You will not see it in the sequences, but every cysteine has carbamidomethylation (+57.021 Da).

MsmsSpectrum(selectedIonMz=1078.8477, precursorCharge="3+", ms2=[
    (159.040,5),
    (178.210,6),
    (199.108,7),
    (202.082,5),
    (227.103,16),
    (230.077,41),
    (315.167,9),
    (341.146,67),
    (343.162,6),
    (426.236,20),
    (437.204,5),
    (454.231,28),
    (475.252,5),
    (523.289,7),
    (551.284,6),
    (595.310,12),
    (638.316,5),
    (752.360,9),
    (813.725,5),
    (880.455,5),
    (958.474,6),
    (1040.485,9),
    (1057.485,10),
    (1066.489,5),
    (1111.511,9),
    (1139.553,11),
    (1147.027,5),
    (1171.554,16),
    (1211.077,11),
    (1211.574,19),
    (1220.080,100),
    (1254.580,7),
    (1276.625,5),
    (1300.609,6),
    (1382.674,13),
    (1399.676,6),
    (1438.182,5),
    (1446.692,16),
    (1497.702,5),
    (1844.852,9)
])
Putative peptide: [Acetyl]-DAIPENLPPLTADFAEDKDVCKNYQEAK picked at isotope +1
Match probability: 90%
Formula: C141H217N35O50S | Explained intensity: 74% | Cleavages seen: 15 of 27 | Measured neutral mass: 3233.521 Da (M+1 peak)
Interpreted peaks: 475.252 [y4], 638.316 [y5], 752.360 [y6], 880.455 [y7], 1040.485 [y8], 1139.553 [y9], 1254.580 [y10], 1382.674 [y11], 1497.702 [y12], 1844.852 [y15], 1066.489 [y18(2+)], 1171.554 [y20(2+)], 1220.080 [y21(2+)], 1276.625 [y22(2+)], 1446.692 [y25(2+)], 1057.485 [y18-H2O(2+)], 1211.077 [y21-H2O(2+)], 1211.574 [y21-NH3(2+)], 1438.182 [y25-NH3(2+)], 199.108 [internal PE-CO], 227.103 [internal PE], 341.146 [internal PEN], 454.231 [internal IPEN], 551.284 [internal PENLP], 595.310 [internal PPLTAD]

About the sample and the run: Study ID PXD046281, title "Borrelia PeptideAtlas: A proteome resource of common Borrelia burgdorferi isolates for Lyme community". The sample is from Borreliella burgdorferi. The sample: run type: fraction series; strain: B31-5A4; extract: total proteome, high pH reversed-phase fractionation; fraction: fraction 10.